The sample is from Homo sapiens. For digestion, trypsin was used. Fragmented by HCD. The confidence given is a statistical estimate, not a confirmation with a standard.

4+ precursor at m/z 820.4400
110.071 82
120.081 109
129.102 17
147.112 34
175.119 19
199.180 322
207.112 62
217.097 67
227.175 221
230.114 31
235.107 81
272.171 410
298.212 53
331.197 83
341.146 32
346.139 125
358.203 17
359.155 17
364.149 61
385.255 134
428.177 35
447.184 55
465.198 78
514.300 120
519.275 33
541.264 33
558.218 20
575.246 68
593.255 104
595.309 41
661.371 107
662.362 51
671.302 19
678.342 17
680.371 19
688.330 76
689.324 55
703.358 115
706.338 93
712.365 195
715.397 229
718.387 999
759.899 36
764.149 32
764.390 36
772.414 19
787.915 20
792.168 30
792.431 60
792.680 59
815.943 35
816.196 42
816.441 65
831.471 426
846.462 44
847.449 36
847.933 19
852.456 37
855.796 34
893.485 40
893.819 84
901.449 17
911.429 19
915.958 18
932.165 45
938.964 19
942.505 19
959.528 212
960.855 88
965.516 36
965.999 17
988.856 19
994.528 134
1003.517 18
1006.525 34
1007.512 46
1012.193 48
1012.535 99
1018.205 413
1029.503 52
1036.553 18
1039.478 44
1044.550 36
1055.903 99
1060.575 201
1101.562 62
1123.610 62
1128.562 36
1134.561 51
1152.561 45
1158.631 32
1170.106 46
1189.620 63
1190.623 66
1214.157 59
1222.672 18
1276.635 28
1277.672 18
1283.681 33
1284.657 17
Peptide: ILATSDIAVRLLHTHYDHVSALHPVSTPSK, probability 90%
Mods: none
Calculated mass: 3277.7571 Da
Error: -8.0 ppm
Matched intensity: 28%
Protein match: Dynein axonemal intermediate chain 7 (DNAI7, Q6TDU7)
Location: 242-271
Precursor neutral mass: 3277.731 Da
Order not shown by the fragments: T4-D6, A8-D17, S20-L22, P24-V25, S26-T27, P28-S29
Peak annotations:
110.07: H immonium
129.10: y1-H2O
147.11: y1
199.18: a2
227.18: b2
298.21: b3
331.20: y3
358.20: y7 2+
519.28: y5
680.37: y13 2+
715.40: y7
815.94: precursor-H2O 4+
816.20: precursor-NH3 4+
816.44: precursor-NH3 4+ M+1
852.46: y8
855.80: y23 3+
893.49: y24 3+
893.82: y24 3+ M+1
994.53: y27 3+
1018.21: y28 3+
1055.90: y29 3+
1123.61: y11
1189.62: y21-NH3 2+
1214.16: b22 2+
1222.67: y12